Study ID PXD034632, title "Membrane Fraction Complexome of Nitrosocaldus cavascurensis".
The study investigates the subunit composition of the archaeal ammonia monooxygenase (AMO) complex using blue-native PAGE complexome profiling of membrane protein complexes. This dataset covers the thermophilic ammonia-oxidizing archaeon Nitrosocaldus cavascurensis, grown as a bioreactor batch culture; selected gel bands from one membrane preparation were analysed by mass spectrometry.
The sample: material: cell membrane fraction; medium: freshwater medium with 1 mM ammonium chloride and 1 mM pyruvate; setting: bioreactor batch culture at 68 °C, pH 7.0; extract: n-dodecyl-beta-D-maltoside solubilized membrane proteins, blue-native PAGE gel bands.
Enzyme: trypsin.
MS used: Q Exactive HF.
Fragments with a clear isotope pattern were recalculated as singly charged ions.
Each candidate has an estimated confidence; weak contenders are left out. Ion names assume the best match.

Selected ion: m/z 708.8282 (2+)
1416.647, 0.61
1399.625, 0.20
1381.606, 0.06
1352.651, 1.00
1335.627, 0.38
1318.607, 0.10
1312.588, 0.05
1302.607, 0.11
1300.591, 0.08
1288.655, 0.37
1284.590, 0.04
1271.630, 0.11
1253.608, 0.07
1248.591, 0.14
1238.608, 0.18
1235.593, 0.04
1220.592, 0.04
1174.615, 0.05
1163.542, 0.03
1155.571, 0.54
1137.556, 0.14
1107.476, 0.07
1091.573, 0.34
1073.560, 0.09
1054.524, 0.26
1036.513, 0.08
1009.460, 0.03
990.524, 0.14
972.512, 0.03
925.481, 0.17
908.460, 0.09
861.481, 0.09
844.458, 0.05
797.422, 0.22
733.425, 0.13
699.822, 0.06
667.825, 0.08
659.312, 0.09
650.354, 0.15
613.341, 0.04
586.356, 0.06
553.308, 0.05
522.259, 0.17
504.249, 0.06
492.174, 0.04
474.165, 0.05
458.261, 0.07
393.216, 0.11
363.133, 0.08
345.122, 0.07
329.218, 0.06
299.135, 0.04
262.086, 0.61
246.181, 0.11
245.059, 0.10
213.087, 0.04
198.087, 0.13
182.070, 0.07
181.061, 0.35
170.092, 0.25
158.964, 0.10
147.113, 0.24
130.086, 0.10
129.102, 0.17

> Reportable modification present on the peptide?
Yes, list oxidation on M2 and oxidation on M9.

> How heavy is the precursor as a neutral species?
1415.642 Da, which is the difference m/z − 1.00728 multiplied by 2.

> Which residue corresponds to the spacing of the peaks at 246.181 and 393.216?
The spacing comes out at 147.035. That corresponds to methionine (M) with oxidation, residue mass 147.035.

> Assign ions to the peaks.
[(147.113, "y1"), (246.181, "y2"), (393.216, "y3"), (522.259, "y4"), (650.354, "y5"), (797.422, "y6"), (925.481, "y7"), (1054.524, "y8"), (1155.571, "y9"), (1302.607, "y10"), (262.086, "b2"), (363.133, "b3"), (492.174, "b4"), (129.102, "y1-H2O"), (130.086, "y1-NH3"), (329.218, "y3-CH4SO"), (458.261, "y4-CH4SO"), (504.249, "y4-H2O"), (586.356, "y5-CH4SO"), (733.425, "y6-CH4SO"), (861.481, "y7-CH4SO"), (908.460, "y7-NH3"), (990.524, "y8-CH4SO"), (1036.513, "y8-H2O"), (1091.573, "y9-CH4SO"), (1137.556, "y9-H2O"), (1238.608, "y10-CH4SO"), (1284.590, "y10-H2O"), (198.087, "b2-CH4SO"), (245.059, "b2-NH3"), (299.135, "b3-CH4SO"), (345.122, "b3-H2O"), (474.165, "b4-H2O"), (1107.476, "b9-CH4SO"), (699.822, "precursor-H2O^2+"), (1416.647, "precursor")]

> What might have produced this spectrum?
NM(ox)TEQFKEM(ox)VK
Confidence: 0.99

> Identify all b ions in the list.
b2, b3 and b4.

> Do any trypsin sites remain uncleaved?
1, after K7.